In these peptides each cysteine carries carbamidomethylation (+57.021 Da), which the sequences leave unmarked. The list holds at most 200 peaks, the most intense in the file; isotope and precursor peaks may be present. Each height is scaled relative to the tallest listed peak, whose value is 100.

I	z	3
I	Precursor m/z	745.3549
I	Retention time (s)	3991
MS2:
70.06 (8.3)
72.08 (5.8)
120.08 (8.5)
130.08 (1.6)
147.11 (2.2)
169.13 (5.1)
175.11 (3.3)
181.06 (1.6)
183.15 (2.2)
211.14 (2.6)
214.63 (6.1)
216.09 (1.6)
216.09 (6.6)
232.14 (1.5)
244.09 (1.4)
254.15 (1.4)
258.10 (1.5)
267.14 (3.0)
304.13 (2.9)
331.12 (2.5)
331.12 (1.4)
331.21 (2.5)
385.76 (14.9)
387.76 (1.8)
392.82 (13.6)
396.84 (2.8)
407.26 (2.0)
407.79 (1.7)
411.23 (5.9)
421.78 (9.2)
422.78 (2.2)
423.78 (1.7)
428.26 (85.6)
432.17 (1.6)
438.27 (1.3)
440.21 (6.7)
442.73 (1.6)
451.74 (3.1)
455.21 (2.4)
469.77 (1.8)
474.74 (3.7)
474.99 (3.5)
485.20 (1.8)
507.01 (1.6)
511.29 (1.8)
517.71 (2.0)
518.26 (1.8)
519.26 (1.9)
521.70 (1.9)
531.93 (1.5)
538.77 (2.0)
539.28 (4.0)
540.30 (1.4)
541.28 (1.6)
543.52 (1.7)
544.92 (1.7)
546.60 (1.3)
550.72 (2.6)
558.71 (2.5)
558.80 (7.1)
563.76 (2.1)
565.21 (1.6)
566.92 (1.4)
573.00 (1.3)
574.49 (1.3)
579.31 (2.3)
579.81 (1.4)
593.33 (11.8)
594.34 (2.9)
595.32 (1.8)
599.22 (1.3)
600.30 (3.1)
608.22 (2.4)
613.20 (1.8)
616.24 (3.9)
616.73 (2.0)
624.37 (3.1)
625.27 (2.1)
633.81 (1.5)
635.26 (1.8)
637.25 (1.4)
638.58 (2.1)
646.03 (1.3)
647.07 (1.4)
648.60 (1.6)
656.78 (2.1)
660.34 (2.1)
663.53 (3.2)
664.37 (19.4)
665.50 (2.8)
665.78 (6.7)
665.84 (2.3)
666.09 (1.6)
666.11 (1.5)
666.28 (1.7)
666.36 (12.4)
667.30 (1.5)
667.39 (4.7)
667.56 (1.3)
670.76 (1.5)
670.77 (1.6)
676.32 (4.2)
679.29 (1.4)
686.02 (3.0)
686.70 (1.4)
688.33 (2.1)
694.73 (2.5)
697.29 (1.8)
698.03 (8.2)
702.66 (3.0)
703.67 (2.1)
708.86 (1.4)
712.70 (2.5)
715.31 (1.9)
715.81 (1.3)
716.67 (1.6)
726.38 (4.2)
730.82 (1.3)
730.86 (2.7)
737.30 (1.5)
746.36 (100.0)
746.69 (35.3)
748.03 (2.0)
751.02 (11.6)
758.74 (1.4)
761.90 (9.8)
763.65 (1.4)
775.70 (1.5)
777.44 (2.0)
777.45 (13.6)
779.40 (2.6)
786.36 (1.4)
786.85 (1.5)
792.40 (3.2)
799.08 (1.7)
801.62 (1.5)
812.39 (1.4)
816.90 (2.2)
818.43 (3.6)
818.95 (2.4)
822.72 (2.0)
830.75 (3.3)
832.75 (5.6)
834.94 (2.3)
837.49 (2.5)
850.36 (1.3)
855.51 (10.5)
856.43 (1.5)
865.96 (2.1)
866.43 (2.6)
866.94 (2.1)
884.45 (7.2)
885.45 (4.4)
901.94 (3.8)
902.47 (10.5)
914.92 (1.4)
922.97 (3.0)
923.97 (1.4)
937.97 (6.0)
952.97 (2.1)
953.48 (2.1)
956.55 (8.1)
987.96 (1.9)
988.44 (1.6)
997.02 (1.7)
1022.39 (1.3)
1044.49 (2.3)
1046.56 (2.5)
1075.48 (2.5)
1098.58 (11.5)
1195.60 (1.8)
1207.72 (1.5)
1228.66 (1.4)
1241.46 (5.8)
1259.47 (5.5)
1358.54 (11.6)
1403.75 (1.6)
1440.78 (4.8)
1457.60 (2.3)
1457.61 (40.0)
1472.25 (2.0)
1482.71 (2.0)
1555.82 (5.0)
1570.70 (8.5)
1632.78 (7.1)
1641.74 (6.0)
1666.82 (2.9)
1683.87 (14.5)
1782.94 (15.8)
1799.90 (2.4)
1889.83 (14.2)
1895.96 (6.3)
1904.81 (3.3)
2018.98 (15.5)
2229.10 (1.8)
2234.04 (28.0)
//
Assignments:
- b2, 216.09
- b3, 331.12
- y3, 407.26
- b4, 432.17
- b5-H2O, 485.20
- y5, 593.33
- y5 iso1, 594.34
- y6, 664.37
- y7, 777.45
- y16++, 816.90
- y17++, 866.43
- y18++, 901.94
- b13-H2O, 1241.46
- b13, 1259.47
- b14, 1358.54
- b15, 1457.61
- b16, 1570.70
- y16, 1632.78
- b17, 1641.74
- y20, 2018.98
- precursor, 2234.04
Sequence: SQDTAVGDGTTTSVVLAGEFLK, carrying a calcium ion in place of two protons (+37.947 Da) at an undetermined site [40%]
Neutral mass: 2233.043 Da

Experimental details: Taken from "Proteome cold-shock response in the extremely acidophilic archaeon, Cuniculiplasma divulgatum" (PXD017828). The sample is from Cuniculiplasma divulgatum. Conditions of this sample: strain: S5 (JCM 30642T); material: cells; medium: modified DSMZ medium 88. Peptides were produced with trypsin as the protease.